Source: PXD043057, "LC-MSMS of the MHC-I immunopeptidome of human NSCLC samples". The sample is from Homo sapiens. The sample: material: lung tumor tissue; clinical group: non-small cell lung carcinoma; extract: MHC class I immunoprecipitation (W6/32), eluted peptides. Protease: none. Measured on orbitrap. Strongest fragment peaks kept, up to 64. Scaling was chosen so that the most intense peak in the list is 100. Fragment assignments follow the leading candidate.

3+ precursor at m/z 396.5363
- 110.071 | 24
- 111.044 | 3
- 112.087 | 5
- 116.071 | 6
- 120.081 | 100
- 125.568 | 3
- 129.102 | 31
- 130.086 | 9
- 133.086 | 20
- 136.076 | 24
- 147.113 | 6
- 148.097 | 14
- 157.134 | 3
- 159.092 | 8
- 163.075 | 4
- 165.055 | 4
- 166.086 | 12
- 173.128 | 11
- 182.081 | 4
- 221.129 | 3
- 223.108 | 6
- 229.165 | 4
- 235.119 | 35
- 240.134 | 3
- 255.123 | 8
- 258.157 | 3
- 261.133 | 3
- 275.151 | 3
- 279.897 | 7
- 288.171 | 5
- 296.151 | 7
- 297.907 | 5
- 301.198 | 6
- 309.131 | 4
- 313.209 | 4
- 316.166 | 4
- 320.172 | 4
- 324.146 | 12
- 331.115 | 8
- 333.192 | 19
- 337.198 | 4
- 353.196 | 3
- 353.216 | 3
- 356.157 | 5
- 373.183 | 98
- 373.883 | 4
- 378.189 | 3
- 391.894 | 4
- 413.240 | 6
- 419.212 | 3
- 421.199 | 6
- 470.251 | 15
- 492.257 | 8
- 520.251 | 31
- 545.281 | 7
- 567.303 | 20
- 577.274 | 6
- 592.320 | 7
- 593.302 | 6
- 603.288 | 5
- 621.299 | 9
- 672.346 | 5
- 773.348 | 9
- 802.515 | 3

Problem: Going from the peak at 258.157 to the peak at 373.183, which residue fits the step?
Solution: A difference of 115.026 is observed; it matches aspartate (D), residue mass 115.027.

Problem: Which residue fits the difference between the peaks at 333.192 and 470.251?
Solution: The residue matching the gap of 137.059 is histidine (H), residue mass 137.059.

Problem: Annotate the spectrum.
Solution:
110.071,imm. H
112.087,imm. R-NH3
120.081,imm. F
129.102,y1-H2O
130.086,y1-NH3
147.113,y1
159.092,imm. W
235.119,int PH
258.157,b2
296.151,int HW-CO
316.166,y2-NH3
324.146,int HW
333.192,y2
356.157,b3-NH3
373.183,b3
421.199,int PHW
470.251,y3
492.257,a4
520.251,b4
567.303,y4
593.302,a5
603.288,b5-H2O
621.299,b5

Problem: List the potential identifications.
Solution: RTDFTPHWK
Est. probability: 0.99